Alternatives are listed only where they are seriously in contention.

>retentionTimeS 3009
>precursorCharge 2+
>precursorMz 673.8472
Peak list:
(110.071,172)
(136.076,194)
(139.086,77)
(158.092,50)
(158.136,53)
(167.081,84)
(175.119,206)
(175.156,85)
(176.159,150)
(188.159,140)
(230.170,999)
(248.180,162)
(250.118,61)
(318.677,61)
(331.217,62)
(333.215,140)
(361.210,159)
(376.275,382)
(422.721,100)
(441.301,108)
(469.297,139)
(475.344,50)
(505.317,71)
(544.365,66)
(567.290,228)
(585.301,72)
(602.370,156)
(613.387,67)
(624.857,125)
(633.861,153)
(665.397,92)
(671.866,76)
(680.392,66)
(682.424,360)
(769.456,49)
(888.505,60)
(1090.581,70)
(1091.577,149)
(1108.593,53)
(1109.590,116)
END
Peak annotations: 175.119 = y1, 682.424 = y6, 361.210 = b1, 158.092 = y1-NH3, 665.397 = y6-NH3, 888.505 = y8-H3PO4, 567.290 = b3-H3PO4, 333.215 = a1, 624.857 = precursor-H3PO4^2, 110.071 = Imm-H, 230.170 = tag ion
Best match: [+229.1629]-MHS[+79.9663]PPTIVR
Estimated confidence: 0.90
Competing matches: none
Mods: a TMT 6/10/11-plex tag on the N-terminus and phosphorylation on S3; Theoretical neutral mass: 1345.6780 Da; Precursor mass error: +1.3 ppm; Matched intensity: 46%; Backbone bonds with an ion: 3 of 8; Protein: Microtubule-associated serine/threonine-protein kinase 4 (MAST4, O15021); Position in protein: 1417-1425; Organism: Homo sapiens; Residues the ladder does not order: H2-S3, P4-V8

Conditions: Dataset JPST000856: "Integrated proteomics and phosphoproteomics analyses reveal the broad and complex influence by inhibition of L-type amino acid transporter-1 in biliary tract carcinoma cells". The origin of the sample is Homo sapiens. Conditions of this sample: strain: KKU-213; material: biliary tract cancer cells; extract: IMAC phosphopeptide enrichment. Enzymatic digestion was performed using trypsin. MS instrument: Q Exactive.